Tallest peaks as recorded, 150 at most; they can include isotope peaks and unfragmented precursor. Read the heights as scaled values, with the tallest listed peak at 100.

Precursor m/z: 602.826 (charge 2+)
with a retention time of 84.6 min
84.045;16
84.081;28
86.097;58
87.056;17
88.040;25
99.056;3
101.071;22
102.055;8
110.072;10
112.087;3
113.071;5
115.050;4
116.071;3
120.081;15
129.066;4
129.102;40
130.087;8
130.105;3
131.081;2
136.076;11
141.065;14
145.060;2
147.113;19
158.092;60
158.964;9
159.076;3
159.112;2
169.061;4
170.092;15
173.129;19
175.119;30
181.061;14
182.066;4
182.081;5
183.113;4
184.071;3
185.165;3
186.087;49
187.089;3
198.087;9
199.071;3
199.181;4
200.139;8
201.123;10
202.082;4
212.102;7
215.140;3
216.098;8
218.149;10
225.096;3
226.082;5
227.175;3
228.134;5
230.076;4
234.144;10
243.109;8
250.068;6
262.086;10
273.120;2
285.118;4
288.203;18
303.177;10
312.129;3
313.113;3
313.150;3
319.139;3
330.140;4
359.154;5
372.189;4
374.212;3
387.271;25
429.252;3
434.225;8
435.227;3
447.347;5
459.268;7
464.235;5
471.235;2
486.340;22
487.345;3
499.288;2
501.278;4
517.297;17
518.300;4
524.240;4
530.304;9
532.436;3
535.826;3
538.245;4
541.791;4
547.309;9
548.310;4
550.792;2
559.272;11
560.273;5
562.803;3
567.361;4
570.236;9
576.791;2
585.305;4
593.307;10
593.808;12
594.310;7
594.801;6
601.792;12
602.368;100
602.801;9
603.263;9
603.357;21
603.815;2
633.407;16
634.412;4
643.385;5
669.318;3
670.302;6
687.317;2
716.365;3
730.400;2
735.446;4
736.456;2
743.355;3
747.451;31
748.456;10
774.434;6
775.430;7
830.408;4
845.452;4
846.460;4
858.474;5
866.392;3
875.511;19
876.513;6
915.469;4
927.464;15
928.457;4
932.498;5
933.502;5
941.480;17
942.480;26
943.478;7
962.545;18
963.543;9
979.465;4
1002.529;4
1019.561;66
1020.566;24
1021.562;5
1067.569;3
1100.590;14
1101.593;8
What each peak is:
- 84.05: immonium Q-NH3
- 86.10: immonium L/I
- 87.06: a1+
- 101.07: immonium Q
- 112.09: immonium R-NH3
- 120.08: immonium F
- 129.07: internal-AG
- 145.06: internal-GS
- 158.09: a2+
- 169.06: b2-NH3+
- 175.12: y1+
- 186.09: b2+
- 187.09: b2+ M+1
- 198.09: internal-SQ-H2O
- 216.10: internal-SQ
- 225.10: b3-H2O+
- 226.08: b3-NH3+
- 243.11: b3+
- 273.12: internal-GSQ
- 288.20: y2+
- 312.13: b4-H2O+
- 313.11: b4-NH3+
- 330.14: b4+
- 387.27: y3+
- 486.34: y4+
- 487.35: y4+ M+1
- 501.28: y9-H2O++
- 633.41: y5+
- 634.41: y5+ M+1
- 747.45: y6+
- 748.46: y6+ M+1
- 875.51: y7+
- 876.51: y7+ M+1
- 962.55: y8+
- 963.54: y8+ M+1
- 1002.53: y9-NH3+
- 1019.56: y9+
- 1020.57: y9+ M+1
- 1021.56: y9+ M+2
Call: NAGSQNFVVLR (confidence 0.99)
Theoretical neutral mass: 1203.6360 Da
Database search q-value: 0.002
Precursor neutral mass: 1203.637 Da
Residues whose order the peaks leave open: N1-A2

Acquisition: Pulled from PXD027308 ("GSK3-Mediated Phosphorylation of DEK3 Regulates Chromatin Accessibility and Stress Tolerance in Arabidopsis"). The material is from Arabidopsis thaliana. Experimental condition: material: seedling nuclei; time: 10 days old; genotype: DEK3 T313D-GFP (phospho-mimic); treatment: GFP immunoprecipitation; extract: anti-GFP pull-down of cross-linked nuclear extract. Protease for the digest: trypsin. Data were collected with HCD fragmentation on Q Exactive.